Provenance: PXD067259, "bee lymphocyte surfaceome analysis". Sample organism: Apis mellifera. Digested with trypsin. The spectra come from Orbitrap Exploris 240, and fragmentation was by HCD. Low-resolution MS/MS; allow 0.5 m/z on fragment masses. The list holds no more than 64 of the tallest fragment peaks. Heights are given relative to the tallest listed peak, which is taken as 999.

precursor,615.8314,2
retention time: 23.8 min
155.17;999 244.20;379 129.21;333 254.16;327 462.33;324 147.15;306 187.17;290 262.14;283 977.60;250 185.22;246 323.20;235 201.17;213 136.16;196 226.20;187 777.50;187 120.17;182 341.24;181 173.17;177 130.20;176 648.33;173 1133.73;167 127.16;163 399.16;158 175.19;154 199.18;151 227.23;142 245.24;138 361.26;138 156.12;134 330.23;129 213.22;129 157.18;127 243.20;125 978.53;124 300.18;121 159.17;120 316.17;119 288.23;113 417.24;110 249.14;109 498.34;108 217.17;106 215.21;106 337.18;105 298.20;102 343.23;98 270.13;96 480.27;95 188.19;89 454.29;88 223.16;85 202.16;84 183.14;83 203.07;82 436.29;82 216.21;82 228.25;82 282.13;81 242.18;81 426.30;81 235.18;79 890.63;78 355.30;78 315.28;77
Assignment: PGVSIESVTVDK
How sure: confident, 99%
Elemental formula: C53H91N13O20 | Calculated monoisotopic mass: 1229.6503 Da | Explained intensity: 50% | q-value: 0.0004 | Protein: Hexamerin 70b (Hex70b, Q6J4Q1) | Species: Apis mellifera | Precursor neutral mass: 1229.648 Da | Peptide ends: one end was not made by the enzyme
Peak annotations:
127.16 → a2
129.21 → y1-H2O
147.15 → y1
155.17 → b2
226.20 → a3
244.20 → y2-H2O
254.16 → b3
262.14 → y2
323.20 → b4-H2O
341.24 → b4
343.23 → y3-H2O
361.26 → y3
426.30 → a5
436.29 → b5-H2O
454.29 → b5
462.33 → y4
648.33 → y6
777.50 → y7
890.63 → y8
977.60 → y9
978.53 → y9 iso1
1133.73 → y11